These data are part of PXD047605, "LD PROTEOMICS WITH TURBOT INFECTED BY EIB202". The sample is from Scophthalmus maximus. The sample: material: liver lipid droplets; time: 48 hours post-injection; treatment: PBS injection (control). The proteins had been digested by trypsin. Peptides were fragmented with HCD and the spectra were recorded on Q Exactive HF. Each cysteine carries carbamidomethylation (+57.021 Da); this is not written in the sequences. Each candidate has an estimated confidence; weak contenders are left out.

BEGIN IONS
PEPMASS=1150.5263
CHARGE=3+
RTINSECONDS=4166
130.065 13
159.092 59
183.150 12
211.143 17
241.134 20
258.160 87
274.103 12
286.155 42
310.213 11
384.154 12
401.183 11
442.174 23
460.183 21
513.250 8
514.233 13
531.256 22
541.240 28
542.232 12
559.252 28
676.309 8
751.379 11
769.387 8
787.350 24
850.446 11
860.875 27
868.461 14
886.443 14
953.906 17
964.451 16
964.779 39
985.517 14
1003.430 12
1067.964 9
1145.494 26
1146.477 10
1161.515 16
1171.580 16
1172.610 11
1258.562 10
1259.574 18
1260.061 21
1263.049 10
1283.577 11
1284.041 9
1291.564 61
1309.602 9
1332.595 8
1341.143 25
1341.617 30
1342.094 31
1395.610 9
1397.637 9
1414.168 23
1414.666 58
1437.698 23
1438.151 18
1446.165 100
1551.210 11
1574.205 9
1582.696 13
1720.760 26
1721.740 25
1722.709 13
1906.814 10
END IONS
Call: WVDGTPLVGGFWEVGEPNNHINEDCGYM(+15.99)IK
ID confidence: 0.90
Mods: oxidation on M28 | Monoisotopic mass: 3448.5493 Da | Error: +2.3 ppm | Backbone bonds with an ion: 14 of 29 | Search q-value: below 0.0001 | Precursor neutral mass: 3448.557 Da | Order taken from the database: W1-V2, G4-T5, G10-W12, G15-E16, P17-N19, I21-D24, C25-K30
Peak assignments: 159.092 W immonium, 183.150 internal PL-CO, 211.143 internal PL, 258.160 a2, 274.103 internal DGT, 286.155 b2, 310.213 internal PLV, 401.183 b3, 531.256 a5, 541.240 b5-H2O, 559.252 b5, 751.379 b7-H2O, 769.387 b7, 787.350 y6, 850.446 b8-H2O, 860.875 y14²⁺, 868.461 b8, 953.906 y16²⁺, 1003.430 y17²⁺, 1067.964 y18²⁺, 1258.562 y10, 1263.049 y21²⁺, 1291.564 y22²⁺, 1332.595 y23-NH3²⁺, 1395.610 y11, 1397.637 y24²⁺, 1414.168 y25-CH4SO²⁺, 1414.666 y25-CH4SO²⁺ iso1, 1446.165 y25²⁺, 1574.205 y28-NH3²⁺, 1582.696 y28²⁺, 1720.760 y14, 1906.814 y16